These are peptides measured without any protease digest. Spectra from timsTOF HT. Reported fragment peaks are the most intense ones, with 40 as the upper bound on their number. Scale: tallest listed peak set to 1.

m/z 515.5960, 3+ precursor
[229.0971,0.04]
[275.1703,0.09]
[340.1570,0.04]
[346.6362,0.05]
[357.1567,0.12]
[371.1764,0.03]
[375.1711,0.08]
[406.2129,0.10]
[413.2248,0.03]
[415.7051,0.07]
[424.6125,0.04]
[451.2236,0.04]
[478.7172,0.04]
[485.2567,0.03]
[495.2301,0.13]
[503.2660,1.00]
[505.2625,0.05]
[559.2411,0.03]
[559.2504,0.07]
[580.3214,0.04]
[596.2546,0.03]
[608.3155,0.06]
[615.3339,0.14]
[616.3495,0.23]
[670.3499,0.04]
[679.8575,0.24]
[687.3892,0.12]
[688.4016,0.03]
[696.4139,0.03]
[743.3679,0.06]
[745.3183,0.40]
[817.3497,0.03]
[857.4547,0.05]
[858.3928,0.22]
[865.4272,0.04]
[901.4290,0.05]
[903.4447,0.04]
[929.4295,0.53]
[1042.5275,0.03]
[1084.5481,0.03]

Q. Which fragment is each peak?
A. 503.27 y4 | 929.43 b9 | 745.32 b7 | 679.86 y12^2 | 616.35 y5 | 858.39 b8 | 615.33 y11^2 | 687.39 y6 | 357.16 internal-PMQ | 406.21 y3 | 275.17 y2 | 559.25 b5 | 670.35 y6-NH3 | 1042.53 b10 | 413.22 internal-AIPM | 485.26 y9-NH3^2

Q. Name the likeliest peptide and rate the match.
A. GEESRADIAIPMQK - high

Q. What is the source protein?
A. Hepcidin-2 (Hamp2, Q80T19), residues 41 to 54; it is shared, with other genes numbering 1.